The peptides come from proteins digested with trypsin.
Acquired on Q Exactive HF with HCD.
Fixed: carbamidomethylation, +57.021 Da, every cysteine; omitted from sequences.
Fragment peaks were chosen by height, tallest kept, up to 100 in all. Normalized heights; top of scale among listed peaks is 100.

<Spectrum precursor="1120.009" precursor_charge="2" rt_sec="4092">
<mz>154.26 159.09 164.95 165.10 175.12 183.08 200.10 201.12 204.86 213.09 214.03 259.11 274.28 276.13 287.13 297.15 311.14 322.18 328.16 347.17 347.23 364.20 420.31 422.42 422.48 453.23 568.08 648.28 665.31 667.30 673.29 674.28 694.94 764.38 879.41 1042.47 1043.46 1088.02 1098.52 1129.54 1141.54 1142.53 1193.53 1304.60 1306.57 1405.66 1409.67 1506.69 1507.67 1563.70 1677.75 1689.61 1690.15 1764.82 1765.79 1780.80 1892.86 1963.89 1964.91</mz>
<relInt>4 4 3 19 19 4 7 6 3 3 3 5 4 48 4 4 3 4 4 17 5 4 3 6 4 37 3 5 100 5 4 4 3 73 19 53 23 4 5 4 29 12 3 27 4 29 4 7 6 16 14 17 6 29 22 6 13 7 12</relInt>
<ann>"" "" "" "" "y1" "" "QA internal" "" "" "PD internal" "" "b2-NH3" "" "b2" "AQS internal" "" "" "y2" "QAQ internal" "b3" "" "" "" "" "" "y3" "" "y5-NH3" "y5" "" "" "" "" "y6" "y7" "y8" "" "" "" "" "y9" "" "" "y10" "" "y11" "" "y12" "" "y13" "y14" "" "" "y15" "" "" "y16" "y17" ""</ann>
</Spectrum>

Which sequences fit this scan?
FQAQSNGTTYVYDVPDMFR
How sure: almost certain

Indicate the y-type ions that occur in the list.
y1, y2, y3, y5, y6, y7, y8, y9, y10, y11, y12, y13, y14, y15, y16 and y17.

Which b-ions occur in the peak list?
b2 and b3.